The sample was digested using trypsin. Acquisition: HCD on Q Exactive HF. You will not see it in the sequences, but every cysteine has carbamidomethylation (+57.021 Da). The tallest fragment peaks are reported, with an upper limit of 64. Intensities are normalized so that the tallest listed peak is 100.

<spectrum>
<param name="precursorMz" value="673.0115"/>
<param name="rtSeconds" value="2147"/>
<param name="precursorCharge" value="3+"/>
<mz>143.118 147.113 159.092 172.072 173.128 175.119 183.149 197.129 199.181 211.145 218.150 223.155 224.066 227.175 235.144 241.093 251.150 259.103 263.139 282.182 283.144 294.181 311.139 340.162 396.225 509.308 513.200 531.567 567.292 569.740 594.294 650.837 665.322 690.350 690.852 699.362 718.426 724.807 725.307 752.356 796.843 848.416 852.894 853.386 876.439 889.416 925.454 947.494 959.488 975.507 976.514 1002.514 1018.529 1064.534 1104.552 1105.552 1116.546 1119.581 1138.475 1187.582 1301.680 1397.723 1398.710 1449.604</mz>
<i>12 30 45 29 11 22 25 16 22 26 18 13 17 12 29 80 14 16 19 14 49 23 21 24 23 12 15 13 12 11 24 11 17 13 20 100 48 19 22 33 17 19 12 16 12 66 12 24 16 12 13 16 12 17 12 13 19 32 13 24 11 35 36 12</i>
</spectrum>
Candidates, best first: no reliable match
Measured neutral mass: 2016.013 Da